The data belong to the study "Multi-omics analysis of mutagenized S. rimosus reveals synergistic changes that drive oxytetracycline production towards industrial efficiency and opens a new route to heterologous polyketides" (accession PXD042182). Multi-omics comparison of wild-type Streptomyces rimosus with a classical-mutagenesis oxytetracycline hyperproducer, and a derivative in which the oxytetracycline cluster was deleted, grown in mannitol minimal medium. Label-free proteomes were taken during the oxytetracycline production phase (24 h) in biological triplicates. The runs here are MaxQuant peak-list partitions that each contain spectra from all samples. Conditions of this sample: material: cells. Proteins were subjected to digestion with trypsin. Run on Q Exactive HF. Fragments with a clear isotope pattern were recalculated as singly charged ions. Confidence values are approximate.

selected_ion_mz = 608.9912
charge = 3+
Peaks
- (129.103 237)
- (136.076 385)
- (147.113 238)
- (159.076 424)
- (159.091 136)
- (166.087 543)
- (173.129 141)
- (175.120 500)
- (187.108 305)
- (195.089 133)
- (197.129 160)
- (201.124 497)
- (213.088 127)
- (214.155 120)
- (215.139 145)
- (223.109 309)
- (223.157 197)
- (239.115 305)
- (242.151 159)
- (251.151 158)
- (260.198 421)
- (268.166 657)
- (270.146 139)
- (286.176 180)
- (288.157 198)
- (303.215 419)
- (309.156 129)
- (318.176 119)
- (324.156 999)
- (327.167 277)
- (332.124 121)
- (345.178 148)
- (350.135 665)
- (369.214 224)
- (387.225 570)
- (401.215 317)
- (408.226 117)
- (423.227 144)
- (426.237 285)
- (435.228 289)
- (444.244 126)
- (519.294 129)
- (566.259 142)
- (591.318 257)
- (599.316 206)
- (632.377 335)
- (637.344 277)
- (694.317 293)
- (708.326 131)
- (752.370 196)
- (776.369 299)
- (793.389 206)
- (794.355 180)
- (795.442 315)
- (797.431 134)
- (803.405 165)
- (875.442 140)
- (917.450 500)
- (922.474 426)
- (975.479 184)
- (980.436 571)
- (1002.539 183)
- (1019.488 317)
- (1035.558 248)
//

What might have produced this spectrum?
VRDEVFGNLYLTDKR, probability 99%

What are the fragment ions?
imm Y (136.076) | y(1)+ (175.120) | y(2)+ (303.215) | y(3)-NH3+ (401.215) | y(4)+ (519.294) | b(5)+ (599.316) | y(5)+ (632.377) | y(6)+ (795.442) | b(7)+ (803.405) | b(8)+ (917.450)